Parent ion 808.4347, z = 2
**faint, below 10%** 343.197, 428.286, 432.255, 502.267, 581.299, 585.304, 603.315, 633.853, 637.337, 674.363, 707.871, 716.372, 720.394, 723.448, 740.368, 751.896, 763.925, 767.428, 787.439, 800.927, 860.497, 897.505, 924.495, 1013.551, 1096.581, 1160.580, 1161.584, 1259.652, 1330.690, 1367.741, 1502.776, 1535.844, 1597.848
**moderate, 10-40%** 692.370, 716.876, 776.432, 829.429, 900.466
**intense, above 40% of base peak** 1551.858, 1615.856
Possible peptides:
- IATGLM(+15.99)LAHPYGVTR (prob. 99%)
Mods: oxidation on M6
Elemental formula: C72H118N20O20S
Calculated monoisotopic mass: 1614.8552 Da
Precursor error: -0.2 ppm
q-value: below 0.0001
Precursor neutral mass: 1614.855 Da
Ions assigned: 343.197 is b_4, 432.255 is y_4, 502.267 is b_10-18^2, 585.304 is b_6-18, 603.315 is b_6, 637.337 is y_11^2, 674.363 is y_6-18, 692.370 is y_6, 716.372 is y_13^2, 751.896 is y_14^2, 776.432 is prec-64^2, 787.439 is b_8, 829.429 is y_7, 860.497 is b_9-64, 900.466 is y_8, 924.495 is b_9, 1013.551 is y_9, 1096.581 is y_10-64, 1160.580 is y_10, 1161.584 is y_10 iso1, 1330.690 is y_12, 1367.741 is y_13-64, 1502.776 is y_14, 1615.856 is prec

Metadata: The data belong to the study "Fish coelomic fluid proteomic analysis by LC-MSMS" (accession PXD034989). Proteins were digested with trypsin. The data come from timsTOF Pro.